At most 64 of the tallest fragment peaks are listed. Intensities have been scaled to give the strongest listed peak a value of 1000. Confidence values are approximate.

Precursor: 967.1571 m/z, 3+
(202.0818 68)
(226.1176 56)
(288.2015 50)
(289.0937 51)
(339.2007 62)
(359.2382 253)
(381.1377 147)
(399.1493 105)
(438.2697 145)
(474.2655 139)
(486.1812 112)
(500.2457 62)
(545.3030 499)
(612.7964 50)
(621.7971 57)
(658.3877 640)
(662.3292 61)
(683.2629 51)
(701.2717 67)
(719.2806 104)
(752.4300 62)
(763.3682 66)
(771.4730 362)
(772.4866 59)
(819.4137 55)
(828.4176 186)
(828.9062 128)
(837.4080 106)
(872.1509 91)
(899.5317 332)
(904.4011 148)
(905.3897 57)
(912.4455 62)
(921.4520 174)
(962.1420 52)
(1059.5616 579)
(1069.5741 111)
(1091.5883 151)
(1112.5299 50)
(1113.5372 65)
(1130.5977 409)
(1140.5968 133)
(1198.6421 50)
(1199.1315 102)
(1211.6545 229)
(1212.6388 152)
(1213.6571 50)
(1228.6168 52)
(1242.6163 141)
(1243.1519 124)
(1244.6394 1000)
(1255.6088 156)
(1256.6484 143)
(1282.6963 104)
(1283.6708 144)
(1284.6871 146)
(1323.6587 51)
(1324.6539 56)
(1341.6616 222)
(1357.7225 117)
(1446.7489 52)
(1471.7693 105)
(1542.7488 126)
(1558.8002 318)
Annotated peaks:
288.2015: y2 +IR
359.2382: y3 +A
474.2655: y4 +D
545.3030: y5 +A
658.3877: y6 +I
771.4730: y7 +I
899.5317: y8 +Q
1059.5616: y9 +C(cam)
1130.5977: y10 +A
1244.6394: y11 +N
1357.7225: y12 +I
1471.7693: y13 +N
1558.8002: y14 +S
1198.6421: y22++
719.2806: b7
904.4011: b9 +GK
621.7971: b12++ +PQL
1341.6616: b13 +V
1542.7488: b15 +SN
828.4176: b16++ +I
399.1493: b4-H2O
486.1812: b5-H2O
701.2717: b7-H2O
612.7964: b12-H2O++
1323.6587: b13-H2O
662.3292: b13-H2O++
763.3682: b15-NH3++
819.4137: b16-H2O++
912.4455: b18-NH3++
1112.5299: b21-H2O++
202.0818: int(SN)
226.1176: int(PQ)
289.0937: int(C(cam)Q)
339.2007: int(PQL)
438.2697: int(PQLV)
1324.6539: b13-H2O iso1
Assignment: EGTESSQGKPQLVSNINAC(cam)QIIADAIR
Probability: 0.99
Modifications: carbamidomethylation on C19 | Molecular formula: C120H203N37O44S | Error: -0.4 ppm | Intensity explained: 69% | Bond coverage: 17 of 26 | Observed mass: 2898.449 Da | Residues the ladder does not order: E1-S5, S6-Q7, G8-K9, P10-L12, I26-R27

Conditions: The sample under study is from Nezara viridula. Recorded for this sample: material: salivary glands; sex and stage: mature female; extract: soluble protein extract, trypsin digest. Cleaved with trypsin. The experiment used Q Exactive Plus as its mass spectrometer.